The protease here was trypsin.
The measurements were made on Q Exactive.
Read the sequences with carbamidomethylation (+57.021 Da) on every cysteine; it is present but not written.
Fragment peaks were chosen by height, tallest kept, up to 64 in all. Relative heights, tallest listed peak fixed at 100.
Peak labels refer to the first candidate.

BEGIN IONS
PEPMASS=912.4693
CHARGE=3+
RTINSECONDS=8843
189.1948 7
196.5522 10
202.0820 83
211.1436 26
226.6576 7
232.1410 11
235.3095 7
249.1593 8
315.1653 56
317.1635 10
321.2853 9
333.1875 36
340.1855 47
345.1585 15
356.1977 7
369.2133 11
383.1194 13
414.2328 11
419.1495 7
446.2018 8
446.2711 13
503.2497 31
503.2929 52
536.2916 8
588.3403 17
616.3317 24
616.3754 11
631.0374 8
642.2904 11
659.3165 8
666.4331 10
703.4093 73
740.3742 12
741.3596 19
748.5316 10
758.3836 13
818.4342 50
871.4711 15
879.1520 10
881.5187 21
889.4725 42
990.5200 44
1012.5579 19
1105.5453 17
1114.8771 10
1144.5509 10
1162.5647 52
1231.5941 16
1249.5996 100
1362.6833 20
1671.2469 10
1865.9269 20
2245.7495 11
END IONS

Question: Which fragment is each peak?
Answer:
ion	m/z
b2	202.0820
int. IP	211.1436
y2	232.1410
b3	315.1653
y3	333.1875
int. PLE	340.1855
int. VGMG	345.1585
b4	414.2328
y4	446.2711
int. PLEY	503.2497
y5	503.2929
int. PLEYL	616.3317
y6	616.3754
b7-NH3	642.2904
b7	659.3165
y7	703.4093
b8-H2O	740.3742
b8-NH3	741.3596
b8	758.3836
y8	818.4342
b9	871.4711
y9	889.4725
y10	990.5200
y11	1105.5453
y12-H2O	1144.5509
y12	1162.5647
y13-H2O	1231.5941
y13	1249.5996
y14	1362.6833

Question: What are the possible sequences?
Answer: SNLVGMGVIPLEYLSGDTADSLGLTGR [high, 99%]